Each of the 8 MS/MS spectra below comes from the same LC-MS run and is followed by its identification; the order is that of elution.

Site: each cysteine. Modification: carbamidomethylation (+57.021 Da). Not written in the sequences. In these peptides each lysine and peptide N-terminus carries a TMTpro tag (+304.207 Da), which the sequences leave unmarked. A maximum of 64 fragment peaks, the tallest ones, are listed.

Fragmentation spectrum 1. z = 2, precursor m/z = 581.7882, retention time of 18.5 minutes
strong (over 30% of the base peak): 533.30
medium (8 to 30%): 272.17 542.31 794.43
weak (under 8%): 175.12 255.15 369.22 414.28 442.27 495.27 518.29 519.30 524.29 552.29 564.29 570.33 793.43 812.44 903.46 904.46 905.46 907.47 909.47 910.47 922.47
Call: HQPGS(+79.97)PR (98%)
Modified residues: phosphorylation on S5
Intensity explained: 20%
Source protein: Protein YIPF1 (YIPF1, Q9Y548)
Residues whose order the peaks leave open: P3-S5
Ion assignments:
ion	m/z
y1	175.12
y2-NH3	255.15
y2	272.17
a1	414.28
b1	442.27
y5-H3PO4	495.27
b2	570.33
b5-H3PO4	793.43

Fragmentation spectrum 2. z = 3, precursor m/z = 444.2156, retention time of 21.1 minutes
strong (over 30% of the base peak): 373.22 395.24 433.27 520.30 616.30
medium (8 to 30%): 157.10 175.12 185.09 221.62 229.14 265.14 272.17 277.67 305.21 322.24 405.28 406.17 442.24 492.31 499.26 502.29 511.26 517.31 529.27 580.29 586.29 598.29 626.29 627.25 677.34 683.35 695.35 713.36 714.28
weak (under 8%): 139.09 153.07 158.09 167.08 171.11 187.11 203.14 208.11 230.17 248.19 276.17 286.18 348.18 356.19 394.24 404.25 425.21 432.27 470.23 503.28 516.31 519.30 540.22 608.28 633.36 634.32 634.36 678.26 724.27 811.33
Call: QSPSSS(+79.97)PTR (99%)
Modified residues: phosphorylation on S6
Intensity explained: 62%
Source protein: Choline-phosphate cytidylyltransferase A (PCYT1A, P49585)
Residues whose order the peaks leave open: none
Ion assignments:
ion	m/z
internal-SP-CO	157.10
y1-NH3	158.09
internal-SP-H2O	167.08
y1	175.12
internal-SP	185.09
y3 2+	187.11
y4-H3PO4 2+	221.62
y5-H3PO4 2+	265.14
y2	276.17
tag ion	305.21
y3-NH3	356.19
y3	373.22
a1	405.28
y7 2+	406.17
b1	433.27
y4-H3PO4	442.24
a2	492.31
b2-H2O	502.29
b2-NH3	503.28
b2	520.30
y5-H3PO4	529.27
y4	540.22
y6-H3PO4	616.30
y5	627.25
y7-H3PO4	713.36
y6	714.28
y7	811.33

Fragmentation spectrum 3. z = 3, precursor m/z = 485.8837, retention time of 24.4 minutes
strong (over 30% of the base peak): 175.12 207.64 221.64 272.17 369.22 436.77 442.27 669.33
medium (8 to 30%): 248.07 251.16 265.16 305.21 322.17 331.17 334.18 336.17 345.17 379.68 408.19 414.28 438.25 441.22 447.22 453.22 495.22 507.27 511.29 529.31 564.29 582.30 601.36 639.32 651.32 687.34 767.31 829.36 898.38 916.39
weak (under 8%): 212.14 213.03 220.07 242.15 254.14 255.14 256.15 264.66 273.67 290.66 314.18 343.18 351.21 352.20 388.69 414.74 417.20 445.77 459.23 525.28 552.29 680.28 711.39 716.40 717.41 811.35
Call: HSCSGSS(+79.97)PPR (95%)
Modified residues: phosphorylation on S7
Intensity explained: 55%
Source protein: Serine/arginine repetitive matrix protein 2 (SRRM2, Q9UQ35)
Residues whose order the peaks leave open: S6-S7
Ion assignments:
ion	m/z
y1	175.12
internal-SC-CO	220.07
b1 2+	221.64
internal-SC	248.07
y2-NH3	255.14
b2-H2O 2+	256.15
b2 2+	265.16
y2	272.17
tag ion	305.21
b3-H2O 2+	336.17
b3 2+	345.17
y3-H2O	351.21
y3-NH3	352.20
y3	369.22
b4-H2O 2+	379.68
b4 2+	388.69
b5-H2O 2+	408.19
a1	414.28
b5 2+	417.20
y4-H3PO4	438.25
b1	442.27
precursor-H3PO4 3+	453.22
b7-H3PO4 2+	495.22
b2-H2O	511.29
y5-H3PO4	525.28
b2	529.31
y6-H3PO4	582.30
y7-H3PO4	669.33
y6	680.28
y7	767.31
y8-H3PO4	829.36
y9-H3PO4	916.39

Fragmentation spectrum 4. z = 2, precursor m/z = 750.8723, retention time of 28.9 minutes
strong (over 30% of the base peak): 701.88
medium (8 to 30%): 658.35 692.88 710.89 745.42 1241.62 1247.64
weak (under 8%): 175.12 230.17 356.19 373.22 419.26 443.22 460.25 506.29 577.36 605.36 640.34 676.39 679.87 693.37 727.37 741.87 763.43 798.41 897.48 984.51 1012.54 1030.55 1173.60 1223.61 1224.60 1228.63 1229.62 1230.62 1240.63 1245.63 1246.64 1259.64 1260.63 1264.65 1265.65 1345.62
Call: NSVAS(+79.97)PTSPTR (98%)
Modified residues: phosphorylation on S5
Intensity explained: 68%
Source protein: Coiled-coil domain-containing protein 120 (CCDC120, Q96HB5)
Residues whose order the peaks leave open: P6-T7, P9-T10
Ion assignments:
ion	m/z
y1	175.12
y3-NH3	356.19
y3	373.22
b1	419.26
y4-NH3	443.22
y4	460.25
b2	506.29
a3	577.36
b3	605.36
y6-H2O	640.34
y6	658.35
b4	676.39
precursor-H3PO4 2+	701.88
y7-H3PO4	727.37
precursor-H2O 2+	741.87
b5-H3PO4	745.42
y8-H3PO4	798.41
y9-H3PO4	897.48
y10-H3PO4	984.51
b8-H3PO4	1030.55

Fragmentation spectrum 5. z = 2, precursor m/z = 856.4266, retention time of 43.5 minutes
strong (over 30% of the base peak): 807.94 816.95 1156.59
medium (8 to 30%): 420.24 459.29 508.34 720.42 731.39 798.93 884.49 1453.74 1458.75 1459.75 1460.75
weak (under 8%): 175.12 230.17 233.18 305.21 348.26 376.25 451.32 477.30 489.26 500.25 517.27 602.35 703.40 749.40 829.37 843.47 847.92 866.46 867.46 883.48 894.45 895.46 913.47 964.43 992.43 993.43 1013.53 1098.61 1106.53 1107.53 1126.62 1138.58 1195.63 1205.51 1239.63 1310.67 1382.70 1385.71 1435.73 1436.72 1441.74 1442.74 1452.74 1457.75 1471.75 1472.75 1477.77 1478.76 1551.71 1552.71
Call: DS(+79.97)LEYPDGK (99%)
Modified residues: phosphorylation on S2
Intensity explained: 23%
Source protein: Synapse differentiation-inducing gene protein 1 (SYNDIG1, Q9H7V2)
Residues whose order the peaks leave open: S2-E4, P6-D7
Ion assignments:
ion	m/z
tag ion	305.21
b1	420.24
y1	451.32
b2-H3PO4	489.26
y2	508.34
b3-H3PO4	602.35
y4-NH3	703.40
y4	720.42
b4-H3PO4	731.39
b4	829.37
y5-NH3	866.46
y5	883.48
b5-H3PO4	894.45
b5-H3PO4 isotope	895.46
a5	964.43
b5	992.43
b7-H3PO4	1106.53

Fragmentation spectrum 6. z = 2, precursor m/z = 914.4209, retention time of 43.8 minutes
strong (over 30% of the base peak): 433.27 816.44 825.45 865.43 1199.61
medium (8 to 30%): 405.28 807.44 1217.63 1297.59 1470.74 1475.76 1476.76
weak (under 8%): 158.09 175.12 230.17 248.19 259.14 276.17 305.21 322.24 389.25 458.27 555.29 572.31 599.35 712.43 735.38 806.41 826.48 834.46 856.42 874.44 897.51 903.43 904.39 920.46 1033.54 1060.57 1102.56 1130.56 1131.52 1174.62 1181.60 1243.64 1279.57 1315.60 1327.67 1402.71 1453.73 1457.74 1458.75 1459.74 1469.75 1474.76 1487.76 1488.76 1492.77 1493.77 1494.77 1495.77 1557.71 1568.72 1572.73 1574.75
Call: QPS(+79.97)LNAYNS(+79.97)LTR (99%)
Modified residues: phosphorylation on S3 and phosphorylation on S9
Intensity explained: 32%
Source protein: Semaphorin-6A (SEMA6A, Q9H2E6)
Residues whose order the peaks leave open: P2-S3, L4-N5, A6-S9
Ion assignments:
ion	m/z
y1-NH3	158.09
y1	175.12
y2-NH3	259.14
y2	276.17
tag ion	305.21
y3	389.25
a1	405.28
b1	433.27
y4-H3PO4	458.27
y5-H3PO4	572.31
b3-H3PO4	599.35
b4-H3PO4	712.43
y6-H3PO4	735.38
y7-H3PO4	806.41
b5-H3PO4	826.48
precursor-H3PO4 2+	865.43
b6-H3PO4	897.51
y7	904.39
y8-H3PO4	920.46
y9-H3PO4	1033.54
b7-H3PO4	1060.57
y9	1131.52
b8-H3PO4	1174.62
y11-H3PO4	1297.59

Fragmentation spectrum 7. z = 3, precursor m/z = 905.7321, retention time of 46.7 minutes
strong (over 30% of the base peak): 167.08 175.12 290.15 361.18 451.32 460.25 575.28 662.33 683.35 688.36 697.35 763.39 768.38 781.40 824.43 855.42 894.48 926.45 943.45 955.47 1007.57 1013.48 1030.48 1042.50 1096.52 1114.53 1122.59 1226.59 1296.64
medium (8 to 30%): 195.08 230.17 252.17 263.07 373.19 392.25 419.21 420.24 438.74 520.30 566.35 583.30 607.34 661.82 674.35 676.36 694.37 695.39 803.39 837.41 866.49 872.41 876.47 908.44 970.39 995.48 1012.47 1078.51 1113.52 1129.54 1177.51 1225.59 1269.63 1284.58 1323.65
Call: SQSSSLLDM(+15.99)GNM(+15.99)SAS(+79.97)DLDVADR (99%)
Modified residues: oxidation on M9, oxidation on M12 and phosphorylation on S15
Intensity explained: 49%
Source protein: Exocyst complex component 1 (EXOC1, Q9NV70)
Residues whose order the peaks leave open: G10-A14
Ion assignments:
ion	m/z
y1	175.12
internal-DM(+15.99)	263.07
y2	290.15
y3	361.18
b1	392.25
y4	460.25
b2	520.30
y5	575.28
b3	607.34
b4-H2O	676.36
y6	688.36
b4	694.37
b5-H2O	763.39
b5	781.40
y7	803.39
a6	866.49
y8-H3PO4	872.41
b6-H2O	876.47
b6	894.48
y9-H3PO4	943.45
y8	970.39
b7	1007.57
y10-H3PO4	1030.48
b8	1122.59
y11-H3PO4	1177.51
b9	1269.63

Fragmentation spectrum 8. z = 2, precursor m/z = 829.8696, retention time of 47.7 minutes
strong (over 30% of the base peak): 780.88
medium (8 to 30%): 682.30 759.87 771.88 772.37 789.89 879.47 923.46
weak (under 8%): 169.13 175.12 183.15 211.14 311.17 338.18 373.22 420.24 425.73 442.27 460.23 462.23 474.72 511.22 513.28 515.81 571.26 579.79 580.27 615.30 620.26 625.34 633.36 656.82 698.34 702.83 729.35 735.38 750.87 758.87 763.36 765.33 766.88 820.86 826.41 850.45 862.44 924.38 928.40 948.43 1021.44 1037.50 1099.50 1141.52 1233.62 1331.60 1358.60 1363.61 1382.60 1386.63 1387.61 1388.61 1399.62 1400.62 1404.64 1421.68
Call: DGRYT(+79.97)PCSYR (99%)
Modified residues: phosphorylation on T5
Intensity explained: 47%
Source protein: Frizzled-3 (FZD3, Q9NPG1)
Residues whose order the peaks leave open: G2-R3, Y4-T5, P6-S8
Ion assignments:
ion	m/z
y1	175.12
y2	338.18
b1	420.24
y9-H3PO4 2+	571.26
y9 2+	620.26
b3	633.36
y5	682.30
y6-H3PO4	765.33
precursor-H3PO4 2+	780.88
precursor-H2O 2+	820.86
b5-H3PO4	879.47
y7-H3PO4	928.40
y9-H3PO4	1141.52

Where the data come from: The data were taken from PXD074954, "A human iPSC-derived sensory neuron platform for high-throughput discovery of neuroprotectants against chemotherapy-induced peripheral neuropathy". The analysed material came from Homo sapiens. The study builds a human iPSC-derived sensory neuron model of paclitaxel-induced axon degeneration and screens kinase inhibitors for neuroprotection, identifying STE20 kinases (MAP4K4, MINK1, TNIK) as targets. This dataset holds the 24 high-pH reversed-phase fractions of one TMTpro 18plex phosphoproteome multiplex, in which the compared conditions are mixed within each run. SDS lysis, reduction/alkylation, methanol/chloroform precipitation, Lys-C/trypsin digestion, Fe-NTA phosphopeptide enrichment, TMTpro 18plex labelling, high-pH reversed-phase fractionation into 24 fractions, LC-MS/MS on Orbitrap Ascend. The sample: run type: fraction series; extract: Fe-NTA phosphopeptide enrichment; fraction: 9. Enzyme used for proteolysis: trypsin. The instrument was Orbitrap Ascend, and the fragmentation method was HCD.